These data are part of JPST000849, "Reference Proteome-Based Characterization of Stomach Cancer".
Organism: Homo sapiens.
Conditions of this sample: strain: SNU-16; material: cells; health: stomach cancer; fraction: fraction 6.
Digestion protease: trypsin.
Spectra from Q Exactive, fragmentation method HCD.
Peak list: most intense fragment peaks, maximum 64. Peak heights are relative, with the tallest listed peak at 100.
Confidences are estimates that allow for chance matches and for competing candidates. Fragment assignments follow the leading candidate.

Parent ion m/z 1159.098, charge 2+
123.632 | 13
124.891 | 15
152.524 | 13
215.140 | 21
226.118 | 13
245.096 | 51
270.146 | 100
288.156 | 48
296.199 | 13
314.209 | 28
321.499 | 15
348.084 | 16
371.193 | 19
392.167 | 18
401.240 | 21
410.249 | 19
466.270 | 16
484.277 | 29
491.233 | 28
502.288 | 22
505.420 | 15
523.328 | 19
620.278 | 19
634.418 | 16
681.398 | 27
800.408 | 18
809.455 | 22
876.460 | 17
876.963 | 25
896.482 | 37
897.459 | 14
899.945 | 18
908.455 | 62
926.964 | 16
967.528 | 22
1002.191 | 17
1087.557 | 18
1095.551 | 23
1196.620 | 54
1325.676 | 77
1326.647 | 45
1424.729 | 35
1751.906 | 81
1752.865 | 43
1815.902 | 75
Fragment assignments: 410.249 is y3; 523.328 is y4; 681.398 is y6; 809.455 is y7; 896.482 is y8; 967.528 is y9; 1325.676 is y12; 1815.902 is y16; 908.455 is y16^2+; 288.156 is b3; 401.240 is b4; 502.288 is b5; 1751.906 is y16-CH4SO; 876.460 is y16-CH4SO^2+; 899.945 is y16-NH3^2+; 270.146 is b3-H2O; 484.277 is b5-H2O; 215.140 is int(LT); 245.096 is int(PM(ox)); 296.199 is int(TVL-H2O); 314.209 is int(TVL); 392.167 is int(PM(ox)F); 491.233 is int(PM(ox)FV); 620.278 is int(PM(ox)FVE); 876.963 is y16-CH4SO^2+ isotope
Sequence: STVLTPM(ox)FVETQASQGTLQTR(+6) 0.99
Modifications: oxidation on M7 and a heavy SILAC label on R21
Elemental formula: C92[13C]6H163N27O35S
Share of listed intensity explained: 67%
Cleavages seen: 10 of 20
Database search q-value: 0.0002
From protein: DNA-dependent protein kinase catalytic subunit (PRKDC, P78527)
Organism: Homo sapiens
Measured neutral mass: 2316.181 Da